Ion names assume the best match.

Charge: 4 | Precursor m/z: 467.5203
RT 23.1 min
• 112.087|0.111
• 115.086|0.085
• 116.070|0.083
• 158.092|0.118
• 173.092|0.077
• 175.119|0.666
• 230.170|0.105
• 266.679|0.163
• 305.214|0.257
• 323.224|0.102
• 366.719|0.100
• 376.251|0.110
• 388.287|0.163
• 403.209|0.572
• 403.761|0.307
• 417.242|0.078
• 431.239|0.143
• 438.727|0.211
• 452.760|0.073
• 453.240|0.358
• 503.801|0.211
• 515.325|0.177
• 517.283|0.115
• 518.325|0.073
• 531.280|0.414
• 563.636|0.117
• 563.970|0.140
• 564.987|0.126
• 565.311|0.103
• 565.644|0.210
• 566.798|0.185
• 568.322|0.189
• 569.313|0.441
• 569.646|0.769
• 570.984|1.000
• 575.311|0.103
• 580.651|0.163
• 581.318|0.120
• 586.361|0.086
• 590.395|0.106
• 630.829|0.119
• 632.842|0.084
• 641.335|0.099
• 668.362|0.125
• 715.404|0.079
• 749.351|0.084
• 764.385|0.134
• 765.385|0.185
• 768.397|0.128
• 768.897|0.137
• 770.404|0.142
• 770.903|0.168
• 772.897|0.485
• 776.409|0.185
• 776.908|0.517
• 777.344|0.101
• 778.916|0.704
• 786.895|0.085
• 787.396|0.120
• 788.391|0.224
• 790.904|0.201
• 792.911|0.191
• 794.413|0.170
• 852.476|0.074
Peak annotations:
175.119 → y1
403.761 → y4^2
503.801 → y6^2
568.322 → y7^2
632.842 → y8^2
668.362 → y9^2
376.251 → b1
266.679 → b2^2
366.719 → b4^2
431.239 → b5^2
531.280 → b7^2
566.798 → b8^2
630.829 → b9^2
564.987 → b10^3
158.092 → y1-17
590.395 → y2-17
515.325 → b2-17
586.361 → b3-17
715.404 → b4-17
112.087 → imm R-17
305.214 → whole tag
Shortlist:
1. (tmtpro)-ARAEEAEAQK(tmtpro)R, 0.99
Theoretical neutral mass: 1866.0569 Da | Mass error: -2.5 ppm | From protein: Plectin (PLEC, Q15149) | Protein positions: 1617-1627

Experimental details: Species of origin: Homo sapiens. Proteins were cut into peptides with trypsin. Which instrument and fragmentation? Orbitrap Exploris 480 and HCD.